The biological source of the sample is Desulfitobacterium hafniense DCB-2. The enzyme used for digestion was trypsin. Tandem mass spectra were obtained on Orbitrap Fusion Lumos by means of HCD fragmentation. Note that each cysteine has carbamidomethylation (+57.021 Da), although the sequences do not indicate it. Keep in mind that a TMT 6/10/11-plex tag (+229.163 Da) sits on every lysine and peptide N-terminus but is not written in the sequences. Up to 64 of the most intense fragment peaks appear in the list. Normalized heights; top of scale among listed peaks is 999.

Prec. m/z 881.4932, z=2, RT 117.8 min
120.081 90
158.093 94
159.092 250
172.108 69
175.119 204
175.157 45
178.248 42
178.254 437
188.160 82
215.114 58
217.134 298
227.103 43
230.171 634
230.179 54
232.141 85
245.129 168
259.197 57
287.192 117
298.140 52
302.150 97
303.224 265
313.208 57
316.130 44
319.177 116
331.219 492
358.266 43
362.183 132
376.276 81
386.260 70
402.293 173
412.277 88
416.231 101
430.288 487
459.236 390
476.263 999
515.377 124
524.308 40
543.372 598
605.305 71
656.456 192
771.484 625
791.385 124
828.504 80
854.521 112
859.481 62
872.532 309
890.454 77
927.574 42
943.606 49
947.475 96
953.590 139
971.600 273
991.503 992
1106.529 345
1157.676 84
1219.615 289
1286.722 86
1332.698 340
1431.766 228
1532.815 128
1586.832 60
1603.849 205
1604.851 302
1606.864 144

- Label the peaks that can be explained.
  120.08 imm(F), 158.09 y1-NH3, 159.09 imm(W), 175.12 y1, 215.11 y2-NH3, 217.13 int(PF-CO), 227.10 int(EP), 230.17 whole tag, 232.14 y2, 245.13 int(PF), 302.15 int(PFG), 303.22 a1, 316.13 int(WE), 331.22 b1, 362.18 y3-NH3, 402.29 a2, 412.28 b2-H2O, 430.29 b2, 459.24 y4-NH3, 476.26 y4, 515.38 a3, 543.37 b3, 605.31 y5, 656.46 b4, 771.48 b5, 791.39 y6, 854.52 b6-H2O, 872.53 b6, 890.45 y7, 943.61 a7, 953.59 b7-H2O, 971.60 b7, 991.50 y8, 1106.53 y9, 1157.68 b8, 1219.62 y10, 1286.72 b9, 1332.70 y11, 1431.77 y12

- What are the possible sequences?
  TVLIDTVWEPFGR
Certainty: very strong, 99%

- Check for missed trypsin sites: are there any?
  No missed sites.

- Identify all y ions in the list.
  y1, y2, y4, y5, y6, y7, y8, y9, y10, y11 and y12.